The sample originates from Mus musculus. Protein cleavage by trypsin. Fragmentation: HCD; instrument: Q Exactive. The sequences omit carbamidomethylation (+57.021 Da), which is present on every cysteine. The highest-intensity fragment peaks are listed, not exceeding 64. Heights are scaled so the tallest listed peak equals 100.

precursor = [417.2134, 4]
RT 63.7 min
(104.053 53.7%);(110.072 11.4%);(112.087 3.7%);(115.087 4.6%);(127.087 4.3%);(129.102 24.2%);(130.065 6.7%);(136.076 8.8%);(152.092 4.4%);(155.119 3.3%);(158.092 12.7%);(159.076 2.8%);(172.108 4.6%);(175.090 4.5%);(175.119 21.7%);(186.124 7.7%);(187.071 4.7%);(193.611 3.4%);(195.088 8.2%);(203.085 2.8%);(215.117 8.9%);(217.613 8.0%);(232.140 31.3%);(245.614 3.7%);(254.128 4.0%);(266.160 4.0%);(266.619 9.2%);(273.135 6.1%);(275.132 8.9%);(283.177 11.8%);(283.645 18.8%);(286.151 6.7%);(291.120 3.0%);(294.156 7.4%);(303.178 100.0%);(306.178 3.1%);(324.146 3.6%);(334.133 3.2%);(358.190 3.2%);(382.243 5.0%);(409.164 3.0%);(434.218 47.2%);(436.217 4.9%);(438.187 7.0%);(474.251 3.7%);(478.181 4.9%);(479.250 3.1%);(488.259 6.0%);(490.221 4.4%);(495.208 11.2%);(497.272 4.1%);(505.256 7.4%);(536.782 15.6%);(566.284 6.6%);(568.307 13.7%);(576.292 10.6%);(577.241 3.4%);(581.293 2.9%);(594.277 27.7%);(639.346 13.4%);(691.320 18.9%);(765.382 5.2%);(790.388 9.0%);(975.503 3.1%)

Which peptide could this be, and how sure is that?
NWHGVPGKVDAAMAGR
Estimated confidence: 99%

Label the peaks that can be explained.
imm(M) 104.05
imm(H) 110.07
imm(R-NH3) 112.09
y3++ 152.09
y1-NH3 158.09
internal-DA-CO 159.08
internal-AM-CO 175.09
y1 175.12
internal-GK 186.12
internal-DA 187.07
internal-HG 195.09
internal-AM 203.09
y2-NH3 215.12
y4++ 217.61
y2 232.14
a2 273.14
internal-PGK 283.18
y3-NH3 286.15
internal-HGV 294.16
y3 303.18
internal-WH 324.15
y11+++ 358.19
internal-VPGK 382.24
y4 434.22
b3 438.19
b4-NH3 478.18
b9++ 488.26
b4 495.21
internal-PGKVD 497.27
y5 505.26
y11++ 536.78
a5 566.28
internal-PGKVDA 568.31
y6 576.29
b11++ 581.29
b5 594.28
y8 790.39

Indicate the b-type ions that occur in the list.
b3, b4, b5, b9 and b11.